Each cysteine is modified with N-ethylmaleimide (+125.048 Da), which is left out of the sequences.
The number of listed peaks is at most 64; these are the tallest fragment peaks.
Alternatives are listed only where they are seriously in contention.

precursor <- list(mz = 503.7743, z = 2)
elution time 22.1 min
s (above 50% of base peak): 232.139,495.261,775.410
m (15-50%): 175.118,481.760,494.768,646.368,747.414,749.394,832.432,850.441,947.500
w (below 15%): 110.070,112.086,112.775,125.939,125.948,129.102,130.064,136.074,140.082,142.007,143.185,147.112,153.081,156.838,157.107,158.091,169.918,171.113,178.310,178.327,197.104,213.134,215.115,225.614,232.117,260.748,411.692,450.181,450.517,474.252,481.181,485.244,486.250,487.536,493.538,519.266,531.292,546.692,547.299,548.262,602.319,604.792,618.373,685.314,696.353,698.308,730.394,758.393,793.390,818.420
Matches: {"RTFAAVEGR": "confident"}
Elemental formula: C43H71N15O13; Calculated monoisotopic mass: 1005.5356 Da; Error: -1.5 ppm; Explained intensity: 67%; Backbone bonds with an ion: 8 of 8; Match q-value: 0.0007; Stretches of unproven order: none
Interpreted peaks: y1 at 175.118, y2 at 232.139, y5 at 531.292, y6 at 602.319, y7 at 749.394, y8 at 850.441, b5 at 547.299, b6 at 646.368, b7 at 775.410, b8 at 832.432, y1-H2O at 157.107, y1-NH3 at 158.091, y2-NH3 at 215.115, a6 at 618.373, a7 at 747.414, p-H2O++ at 494.768, p-NH3++ at 495.261, internal AV at 171.113, immonium R-NH3 at 112.086

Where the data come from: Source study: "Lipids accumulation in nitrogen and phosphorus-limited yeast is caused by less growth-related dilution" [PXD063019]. Organisms in this study: Yarrowia lipolytica and Rhodotorula toruloides. Conditions of this sample: strain: IFO0880; material: cells; method: label-free data-dependent acquisition, Orbitrap Fusion Lumos. The protease used was trypsin. Fragmentation was carried out by HCD.